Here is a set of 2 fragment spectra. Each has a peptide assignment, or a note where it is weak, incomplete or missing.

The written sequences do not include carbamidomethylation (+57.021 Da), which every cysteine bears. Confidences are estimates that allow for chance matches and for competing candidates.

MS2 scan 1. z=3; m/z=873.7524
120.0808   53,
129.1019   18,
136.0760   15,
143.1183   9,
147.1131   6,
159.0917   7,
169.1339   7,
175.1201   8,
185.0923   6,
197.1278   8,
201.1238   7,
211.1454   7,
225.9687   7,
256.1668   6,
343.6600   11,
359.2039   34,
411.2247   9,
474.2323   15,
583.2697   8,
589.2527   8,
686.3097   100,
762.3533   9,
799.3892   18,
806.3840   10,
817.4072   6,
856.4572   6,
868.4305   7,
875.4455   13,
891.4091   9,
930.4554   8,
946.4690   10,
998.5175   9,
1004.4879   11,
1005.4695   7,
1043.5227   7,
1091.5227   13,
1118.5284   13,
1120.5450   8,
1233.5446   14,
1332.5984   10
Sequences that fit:
- GVVMDLM[+15.9949]ELSPVVDGDFIPDDPSR - 55%
- GVVM[+15.9949]DLMELSPVVDGDFIPDDPSR - 40%
The fragments leave the site open.
Measured neutral mass: 2618.235 Da
Assignments, taking the likeliest candidate:
120.0808   53 immonium F,
129.1019   18 a2,
136.0760   15 ?,
143.1183   9 ?,
147.1131   6 ?,
159.0917   7 ?,
169.1339   7 internal PV-CO,
175.1201   8 y1,
185.0923   6 internal SP,
197.1278   8 internal PV,
201.1238   7 internal LS,
211.1454   7 internal IP,
225.9687   7 ?,
256.1668   6 b3,
343.6600   11 y6^2+,
359.2039   34 y3,
411.2247   9 internal PVVD,
474.2323   15 y4,
583.2697   8 ?,
589.2527   8 y5,
686.3097   100 y6,
762.3533   9 b7,
799.3892   18 y7,
806.3840   10 ?,
817.4072   6 ?,
856.4572   6 ?,
868.4305   7 ?,
875.4455   13 ?,
891.4091   9 b8,
930.4554   8 ?,
946.4690   10 y8,
998.5175   9 ?,
1004.4879   11 b9,
1005.4695   7 ?,
1043.5227   7 ?,
1091.5227   13 b10,
1118.5284   13 y10,
1120.5450   8 ?,
1233.5446   14 y11,
1332.5984   10 y12

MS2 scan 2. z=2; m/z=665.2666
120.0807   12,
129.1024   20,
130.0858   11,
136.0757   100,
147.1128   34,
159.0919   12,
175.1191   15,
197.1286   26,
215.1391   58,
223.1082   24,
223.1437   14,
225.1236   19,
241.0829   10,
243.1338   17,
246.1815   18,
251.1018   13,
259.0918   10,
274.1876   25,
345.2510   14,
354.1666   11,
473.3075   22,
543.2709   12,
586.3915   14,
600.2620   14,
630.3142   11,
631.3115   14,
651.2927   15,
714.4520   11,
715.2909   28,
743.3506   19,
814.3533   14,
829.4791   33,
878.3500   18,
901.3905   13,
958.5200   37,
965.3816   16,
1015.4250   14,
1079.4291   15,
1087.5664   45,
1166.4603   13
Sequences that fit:
- YSNSYDMFM[+15.9949]R - 55%
- YSNSYDM[+15.9949]FMR - 45%
The fragments leave the site open.
Measured neutral mass: 1328.519 Da
Assignments, taking the likeliest candidate:
120.0807   12 immonium F,
129.1024   20 ?,
130.0858   11 ?,
136.0757   100 immonium Y,
147.1128   34 ?,
159.0919   12 ?,
175.1191   15 y1,
197.1286   26 ?,
215.1391   58 ?,
223.1082   24 a2,
223.1437   14 ?,
225.1236   19 ?,
241.0829   10 ?,
243.1338   17 ?,
246.1815   18 ?,
251.1018   13 b2,
259.0918   10 ?,
274.1876   25 ?,
345.2510   14 ?,
354.1666   11 ?,
473.3075   22 ?,
543.2709   12 ?,
586.3915   14 ?,
600.2620   14 y4,
630.3142   11 ?,
631.3115   14 ?,
651.2927   15 y5-CH4SO,
714.4520   11 ?,
715.2909   28 y5,
743.3506   19 ?,
814.3533   14 y6-CH4SO,
829.4791   33 ?,
878.3500   18 y6,
901.3905   13 y7-CH4SO,
958.5200   37 ?,
965.3816   16 y7,
1015.4250   14 y8-CH4SO,
1079.4291   15 y8,
1087.5664   45 ?,
1166.4603   13 y9
Apparently also in the isolation window: ELEEDQIQVVK [z=2] - 147.1128 y1; 243.1338 b2; 246.1815 y2; 345.2510 y3; 473.3075 y4; 586.3915 y5; 714.4520 y6; 829.4791 y7; 958.5200 y8; 1087.5664 y9

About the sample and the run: Sample from Scophthalmus maximus. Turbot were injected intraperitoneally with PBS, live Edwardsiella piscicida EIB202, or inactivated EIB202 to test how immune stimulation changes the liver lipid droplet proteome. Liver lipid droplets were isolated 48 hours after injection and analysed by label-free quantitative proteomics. Recorded for this sample: material: liver lipid droplets; time: 48 hours post-injection; treatment: PBS injection (control). The digestion used trypsin. These are HCD spectra acquired on Q Exactive HF.